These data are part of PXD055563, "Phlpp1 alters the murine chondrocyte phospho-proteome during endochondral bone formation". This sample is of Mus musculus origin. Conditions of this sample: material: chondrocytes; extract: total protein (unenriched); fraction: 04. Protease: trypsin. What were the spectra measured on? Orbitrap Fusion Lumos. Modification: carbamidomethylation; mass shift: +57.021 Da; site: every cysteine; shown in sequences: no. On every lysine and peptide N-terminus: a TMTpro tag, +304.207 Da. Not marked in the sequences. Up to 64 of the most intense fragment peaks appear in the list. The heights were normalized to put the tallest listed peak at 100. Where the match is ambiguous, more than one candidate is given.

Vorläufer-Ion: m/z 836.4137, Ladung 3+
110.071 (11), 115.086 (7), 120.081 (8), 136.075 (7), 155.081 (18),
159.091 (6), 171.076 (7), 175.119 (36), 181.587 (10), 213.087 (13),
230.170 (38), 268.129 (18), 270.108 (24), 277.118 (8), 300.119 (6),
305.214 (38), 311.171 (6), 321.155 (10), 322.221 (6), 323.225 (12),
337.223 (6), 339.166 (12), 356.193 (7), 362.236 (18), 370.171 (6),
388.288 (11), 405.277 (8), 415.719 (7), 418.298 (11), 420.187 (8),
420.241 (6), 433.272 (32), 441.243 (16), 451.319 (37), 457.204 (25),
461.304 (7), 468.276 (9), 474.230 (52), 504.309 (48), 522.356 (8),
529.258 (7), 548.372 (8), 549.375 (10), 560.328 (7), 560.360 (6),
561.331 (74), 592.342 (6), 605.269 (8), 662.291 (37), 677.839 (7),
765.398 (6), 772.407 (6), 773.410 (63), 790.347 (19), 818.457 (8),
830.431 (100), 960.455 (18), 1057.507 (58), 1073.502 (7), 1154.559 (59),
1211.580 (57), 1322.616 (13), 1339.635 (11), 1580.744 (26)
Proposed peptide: GAAGPDGPP[Oxidation]GAQGPPGLQGMP[Oxidation]GER (prob. 70%)
Peaks accounted for: 175.119: y1 +R | 474.230: y4 +P[Oxidation]GE | 605.269: y5 +M | 662.291: y6 +G | 790.347: y7 +Q | 960.455: y9 +GL | 1057.507: y10 +P | 529.258: y10++ | 1154.559: y11 +P | 1211.580: y12 +G | 1339.635: y13 +Q | 1580.744: y16 +P[Oxidation]GA | 1073.502: y23++ | 362.236: b1 +G | 433.272: b2 +A | 504.309: b3 +A | 561.331: b4 +G | 773.410: b6 +PD | 830.431: b7 +G | 457.204: y4-NH3 | 1322.616: y13-NH3 | 405.277: a2 | 155.081: GP internal | 171.076: P[Oxidation]G internal | 213.087: PD internal | 268.129: GPP[Oxidation] internal | 270.108: GPD internal | 300.119: P[Oxidation]GE internal | 339.166: PP[Oxidation]GA internal | 356.193: GLQG internal | 370.171: P[Oxidation]GAQ internal | 305.214: cleaved tag